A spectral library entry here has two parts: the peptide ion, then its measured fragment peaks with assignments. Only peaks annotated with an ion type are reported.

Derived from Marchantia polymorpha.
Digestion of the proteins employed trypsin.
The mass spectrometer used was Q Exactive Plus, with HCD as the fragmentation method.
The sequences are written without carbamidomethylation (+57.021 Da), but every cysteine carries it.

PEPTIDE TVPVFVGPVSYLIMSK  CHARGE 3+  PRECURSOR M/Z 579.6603
104.053 69 <Imm-M>
120.080 222 <Imm-F>
129.101 142 <y_1-H2O>
130.086 85 <y_1-NH3>
136.075 205 <Imm-Y>
147.112 175 <y_1>
155.080 63 <int GP>
169.132 350 <int VP-CO>
173.127 999 <a_2>
197.127 332 <int VP>
201.122 270 <b_2>
223.106 64 <int SY-CO>
234.143 131 <y_2>
251.101 47 <int SY>
254.148 48 <int VGP>
277.153 39 <int YL>
344.194 307 <int PVF>
364.184 74 <int SYL>
365.183 192 <y_3>
401.215 44 <int FVGP>
443.262 73 <int VPVF>
478.266 206 <y_4>
500.284 360 <int PVFVG>
519.284 47 <y_9²⁺>
560.305 38 <int PVSYL>
591.349 196 <y_5>
682.384 35 <b_7-H2O>
754.413 124 <y_6>
841.443 362 <y_7>
940.506 78 <y_8>
1037.565 114 <y_9>
1094.584 197 <y_10>
1193.640 63 <y_11>
1340.714 89 <y_12>
Reliability: 0.99

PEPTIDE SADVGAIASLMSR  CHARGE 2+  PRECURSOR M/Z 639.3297
129.102 40 <int VG-CO>
131.081 142 <a_2>
157.096 26 <int VG>
159.076 201 <b_2>
175.118 50 <y_1>
187.107 168 <int DV-CO>
201.123 20 <int SL>
215.102 39 <int DV>
228.133 37 <int VGA>
242.149 40 <int GAI>
245.125 29 <y_2-NH3>
256.091 17 <b_3-H2O>
262.150 50 <y_2>
272.125 58 <int DVG>
274.102 690 <b_3>
343.161 45 <int ADVG>
345.176 116 <a_4>
373.170 46 <b_4>
376.162 17 <y_3-NH3>
393.190 53 <y_3>
412.180 75 <b_5-H2O>
430.190 37 <b_5>
473.232 21 <a_6>
483.217 68 <b_6-H2O>
501.229 104 <b_6>
506.273 67 <y_4>
593.306 206 <y_5>
596.302 33 <b_7-H2O>
614.311 20 <b_7>
664.343 503 <y_6>
777.427 401 <y_7>
848.463 190 <y_8>
887.468 20 <y_9-H2O>
905.485 999 <y_9>
1004.555 130 <y_10>
1119.576 103 <y_11>
Reliability: 0.99

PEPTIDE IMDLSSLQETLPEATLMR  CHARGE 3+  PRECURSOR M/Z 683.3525
101.071 48 <Imm-Q>
102.055 34 <Imm-E>
175.119 62 <y_1>
199.107 64 <int PE-CO>
201.123 113 <int LS>
215.139 26 <int TL>
217.136 188 <a_2>
227.101 66 <int PE>
242.149 21 <int LQ>
245.131 76 <b_2>
258.107 48 <int QE>
298.138 33 <int PEA>
360.157 102 <b_3>
409.214 362 <y_7²⁺>
419.241 27 <y_3>
473.243 36 <b_4>
520.292 52 <y_4>
542.266 31 <b_5-H2O>
560.274 26 <b_5>
591.326 143 <y_5>
629.291 56 <b_6-H2O>
647.304 35 <b_6>
720.366 85 <y_6>
742.374 35 <b_7-H2O>
760.395 22 <b_7>
817.421 999 <y_7>
888.441 38 <b_8>
930.510 48 <y_8>
1017.492 25 <b_9>
1031.554 52 <y_9>
1100.525 57 <b_10-H2O>
1160.583 37 <y_10>
Reliability: 0.99